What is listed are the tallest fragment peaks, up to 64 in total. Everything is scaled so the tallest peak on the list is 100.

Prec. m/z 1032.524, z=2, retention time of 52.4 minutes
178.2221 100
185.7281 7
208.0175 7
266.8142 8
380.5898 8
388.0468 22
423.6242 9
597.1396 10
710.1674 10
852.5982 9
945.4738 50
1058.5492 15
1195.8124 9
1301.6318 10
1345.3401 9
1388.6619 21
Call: QTLYAVSQDLPGDTFVGPR [60%]
Measured neutral mass: 2063.033 Da
Matched peaks:
178.2221 100 n/a
185.7281 7 n/a
208.0175 7 n/a
266.8142 8 n/a
380.5898 8 n/a
388.0468 22 n/a
423.6242 9 n/a
597.1396 10 n/a
710.1674 10 n/a
852.5982 9 n/a
945.4738 50 y9
1058.5492 15 y10
1195.8124 9 n/a
1301.6318 10 y12
1345.3401 9 n/a
1388.6619 21 b13

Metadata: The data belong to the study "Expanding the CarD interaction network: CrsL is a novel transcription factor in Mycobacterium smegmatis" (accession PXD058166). The sample analysed here came from Mycolicibacterium smegmatis. Digestion of the proteins employed trypsin. These are HCD spectra acquired on Orbitrap Fusion Lumos.